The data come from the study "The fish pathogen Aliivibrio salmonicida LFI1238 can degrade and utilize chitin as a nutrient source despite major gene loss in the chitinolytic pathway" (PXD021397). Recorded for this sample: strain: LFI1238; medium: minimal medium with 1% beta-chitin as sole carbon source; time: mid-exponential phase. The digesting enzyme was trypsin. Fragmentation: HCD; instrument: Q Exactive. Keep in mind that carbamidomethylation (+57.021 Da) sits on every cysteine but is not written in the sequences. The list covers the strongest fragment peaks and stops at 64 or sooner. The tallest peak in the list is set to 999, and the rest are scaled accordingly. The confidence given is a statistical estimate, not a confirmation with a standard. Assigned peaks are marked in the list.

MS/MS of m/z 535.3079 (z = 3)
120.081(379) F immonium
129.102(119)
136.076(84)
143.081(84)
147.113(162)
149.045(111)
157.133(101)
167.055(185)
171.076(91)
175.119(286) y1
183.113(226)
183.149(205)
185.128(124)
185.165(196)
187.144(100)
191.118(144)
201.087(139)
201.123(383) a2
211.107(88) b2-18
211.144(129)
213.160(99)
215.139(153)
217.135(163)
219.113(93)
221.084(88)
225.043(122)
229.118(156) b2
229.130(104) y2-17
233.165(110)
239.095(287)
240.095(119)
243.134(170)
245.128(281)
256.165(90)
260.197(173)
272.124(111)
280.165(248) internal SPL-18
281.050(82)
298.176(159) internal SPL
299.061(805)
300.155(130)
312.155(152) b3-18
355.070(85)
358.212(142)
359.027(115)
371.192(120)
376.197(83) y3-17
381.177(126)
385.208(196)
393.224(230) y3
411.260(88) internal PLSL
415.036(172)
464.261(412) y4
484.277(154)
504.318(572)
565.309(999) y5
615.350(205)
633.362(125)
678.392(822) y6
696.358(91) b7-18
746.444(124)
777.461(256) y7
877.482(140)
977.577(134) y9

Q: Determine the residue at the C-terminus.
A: That is arginine (R).

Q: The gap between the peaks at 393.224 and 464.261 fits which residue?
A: The peaks are 71.037 apart, matching alanine (A) with residue mass 71.037.

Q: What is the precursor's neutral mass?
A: First m/z − 1.00728, then × 3: 1602.902 Da.

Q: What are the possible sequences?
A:
  EVTSPLSLVITAFAR, 0.99
Another precursor seems to contribute: LAAEVLEMIEPFIK (3+, m/z 534.97): y1 147.113, b2 185.128, b3 256.165, y2 260.197, b4 385.208, b5 484.277, y4 504.318, y5 633.362, y6 746.444, y7 877.482